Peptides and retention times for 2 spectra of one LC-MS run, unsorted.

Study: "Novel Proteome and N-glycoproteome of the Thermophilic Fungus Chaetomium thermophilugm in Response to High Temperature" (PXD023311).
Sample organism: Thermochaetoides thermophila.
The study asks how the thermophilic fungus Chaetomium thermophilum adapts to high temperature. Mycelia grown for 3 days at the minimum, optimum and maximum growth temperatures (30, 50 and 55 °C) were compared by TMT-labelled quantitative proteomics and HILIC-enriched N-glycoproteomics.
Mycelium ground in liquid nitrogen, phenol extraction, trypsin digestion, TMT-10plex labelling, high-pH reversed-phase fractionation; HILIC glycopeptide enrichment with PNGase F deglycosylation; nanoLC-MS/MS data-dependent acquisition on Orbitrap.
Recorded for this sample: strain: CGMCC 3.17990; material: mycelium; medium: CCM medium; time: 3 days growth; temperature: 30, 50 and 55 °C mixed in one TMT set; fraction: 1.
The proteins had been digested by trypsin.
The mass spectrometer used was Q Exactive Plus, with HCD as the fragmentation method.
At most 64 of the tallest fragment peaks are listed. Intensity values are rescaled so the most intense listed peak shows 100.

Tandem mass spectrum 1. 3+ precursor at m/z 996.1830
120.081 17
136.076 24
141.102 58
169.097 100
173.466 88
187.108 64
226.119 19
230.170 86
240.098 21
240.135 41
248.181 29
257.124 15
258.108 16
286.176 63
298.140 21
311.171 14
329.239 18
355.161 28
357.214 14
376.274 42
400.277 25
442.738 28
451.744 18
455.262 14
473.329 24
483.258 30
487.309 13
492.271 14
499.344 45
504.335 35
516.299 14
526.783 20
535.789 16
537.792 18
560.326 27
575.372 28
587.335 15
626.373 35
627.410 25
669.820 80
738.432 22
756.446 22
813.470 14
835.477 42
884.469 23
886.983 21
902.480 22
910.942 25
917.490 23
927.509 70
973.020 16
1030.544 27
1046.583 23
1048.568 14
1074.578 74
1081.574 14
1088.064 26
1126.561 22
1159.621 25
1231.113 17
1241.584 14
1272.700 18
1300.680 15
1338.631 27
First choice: (tmt)-VAVQEGNFPEK(tmt)DTANNGTQQAAAPA
Posterior probability: 0.99
Other candidates: none close
Fragment annotation:
120.081 17 imm(F)
136.076 24 ?
141.102 58 ?
169.097 100 y(2)-H2O
173.466 88 ?
187.108 64 y(2)
226.119 19 ?
230.170 86 tag ion
240.098 21 ?
240.135 41 y(3)-H2O
248.181 29 ?
257.124 15 ?
258.108 16 ?
286.176 63 ?
298.140 21 ?
311.171 14 y(4)-H2O
329.239 18 b(1)
355.161 28 ?
357.214 14 ?
376.274 42 ?
400.277 25 b(2)
442.738 28 ?
451.744 18 ?
455.262 14 ?
473.329 24 ?
483.258 30 ?
487.309 13 ?
492.271 14 ?
499.344 45 b(3)
504.335 35 ?
516.299 14 ?
526.783 20 ?
535.789 16 ?
537.792 18 ?
560.326 27 ?
575.372 28 ?
587.335 15 ?
626.373 35 ?
627.410 25 ?
669.820 80 ?
738.432 22 b(5)-H2O
756.446 22 b(5)
813.470 14 b(6)
835.477 42 ?
884.469 23 ?
886.983 21 b(12)++
902.480 22 ?
910.942 25 ?
917.490 23 ?
927.509 70 b(7)
973.020 16 b(14)++
1030.544 27 ?
1046.583 23 a(8)
1048.568 14 ?
1074.578 74 b(8)
1081.574 14 ?
1088.064 26 ?
1126.561 22 ?
1159.621 25 ?
1231.113 17 ?
1241.584 14 ?
1272.700 18 ?
1300.680 15 b(10)
1338.631 27 ?
Elution time: 24.0 minutes

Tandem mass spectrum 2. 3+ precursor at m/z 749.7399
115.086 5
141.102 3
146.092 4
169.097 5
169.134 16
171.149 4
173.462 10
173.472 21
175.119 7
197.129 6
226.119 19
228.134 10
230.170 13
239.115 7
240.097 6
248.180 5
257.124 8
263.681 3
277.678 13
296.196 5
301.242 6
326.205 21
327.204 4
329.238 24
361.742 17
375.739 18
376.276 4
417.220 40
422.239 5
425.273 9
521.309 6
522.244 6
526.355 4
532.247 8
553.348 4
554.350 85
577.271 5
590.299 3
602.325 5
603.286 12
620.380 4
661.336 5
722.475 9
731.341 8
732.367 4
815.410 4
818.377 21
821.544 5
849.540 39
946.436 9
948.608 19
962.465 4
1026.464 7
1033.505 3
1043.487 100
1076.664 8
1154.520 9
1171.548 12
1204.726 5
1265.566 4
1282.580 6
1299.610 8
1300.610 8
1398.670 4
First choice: (tmt)-VPQPVVVQQPQSQAN(deam)GGQR
Posterior probability: 0.99
Other candidates: none close
Fragment annotation:
115.086 5 ?
141.102 3 ?
146.092 4 ?
169.097 5 ?
169.134 16 internal PV-CO
171.149 4 ?
173.462 10 ?
173.472 21 ?
175.119 7 y(1)
197.129 6 internal PV
226.119 19 internal PQ
228.134 10 internal VQ
230.170 13 tag ion
239.115 7 ?
240.097 6 ?
248.180 5 ?
257.124 8 internal QQ
263.681 3 ?
277.678 13 ?
296.196 5 internal PVV
301.242 6 a(1)
326.205 21 ?
327.204 4 internal VVQ
329.238 24 b(1)
361.742 17 ?
375.739 18 ?
376.276 4 ?
417.220 40 y(4)
422.239 5 internal PQPV
425.273 9 ?
521.309 6 internal PQPVV
522.244 6 y(10)++
526.355 4 a(3)
532.247 8 y(5)
553.348 4 ?
554.350 85 b(3)
577.271 5 y(11)-H2O++
590.299 3 ?
602.325 5 ?
603.286 12 y(6)
620.380 4 internal PQPVVV
661.336 5 ?
722.475 9 ?
731.341 8 y(7)
732.367 4 ?
815.410 4 ?
818.377 21 y(8)
821.544 5 a(6)
849.540 39 b(6)
946.436 9 y(9)
948.608 19 b(7)
962.465 4 ?
1026.464 7 y(10)-NH3
1033.505 3 ?
1043.487 100 y(10)
1076.664 8 b(8)
1154.520 9 y(11)-NH3
1171.548 12 y(11)
1204.726 5 b(9)
1265.566 4 ?
1282.580 6 y(12)-NH3
1299.610 8 y(12)
1300.610 8 y(12) iso1
1398.670 4 y(13)
Elution time: 21.0 minutes